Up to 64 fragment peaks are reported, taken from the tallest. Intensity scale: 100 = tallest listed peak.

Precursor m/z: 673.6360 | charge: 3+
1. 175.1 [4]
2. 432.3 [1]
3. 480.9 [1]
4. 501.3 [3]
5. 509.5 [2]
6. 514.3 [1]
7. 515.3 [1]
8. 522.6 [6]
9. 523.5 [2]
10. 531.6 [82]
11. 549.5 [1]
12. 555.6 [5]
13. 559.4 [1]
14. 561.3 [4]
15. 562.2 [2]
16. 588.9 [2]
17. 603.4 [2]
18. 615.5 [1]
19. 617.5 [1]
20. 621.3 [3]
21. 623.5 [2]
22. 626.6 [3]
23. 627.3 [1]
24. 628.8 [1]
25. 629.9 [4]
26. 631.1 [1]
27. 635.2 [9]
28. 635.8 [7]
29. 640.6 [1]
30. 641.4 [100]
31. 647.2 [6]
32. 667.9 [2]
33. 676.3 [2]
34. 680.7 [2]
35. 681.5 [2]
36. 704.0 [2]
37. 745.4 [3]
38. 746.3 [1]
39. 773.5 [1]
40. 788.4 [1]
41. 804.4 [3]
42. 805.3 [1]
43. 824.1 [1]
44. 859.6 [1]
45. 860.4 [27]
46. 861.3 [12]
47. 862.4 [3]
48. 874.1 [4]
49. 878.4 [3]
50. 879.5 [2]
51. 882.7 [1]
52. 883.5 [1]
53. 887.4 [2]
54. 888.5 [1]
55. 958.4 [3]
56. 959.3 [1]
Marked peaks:
y1+ 175.1
y8++ 531.6
y4+ 561.3
y4+ isotope 562.2
y9++ 588.9
b11-H3PO4++ 623.5
precursor-H3PO4+++ 641.4
b12-H3PO4++ 680.7
y11-H3PO4++ 704.0
y6+ 804.4
y6+ isotope 805.3
b8-H3PO4+ 860.4
b8-H3PO4+ isotope 861.3
b15-H3PO4++ 874.1
b8+ 958.4
b8+ isotope 959.3
Top hit: AGETRFT(+79.97)DTRKDEQER
Confidence: 65%
Could also be: AGETRFTDT(+79.97)RKDEQER 25%; AGET(+79.97)RFTDTRKDEQER 10%
The site of the modification is ambiguous.
Source protein: Elongation factor 2 (EEF2, P13639) | Taxon: Homo sapiens | Measured neutral mass: 2017.886 Da

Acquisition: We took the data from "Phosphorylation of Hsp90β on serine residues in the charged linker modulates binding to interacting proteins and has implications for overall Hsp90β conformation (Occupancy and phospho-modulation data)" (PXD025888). Origin (species): Homo sapiens. Spectra were acquired on Orbitrap Fusion. The fragment scans are low resolution (about ±0.5 m/z).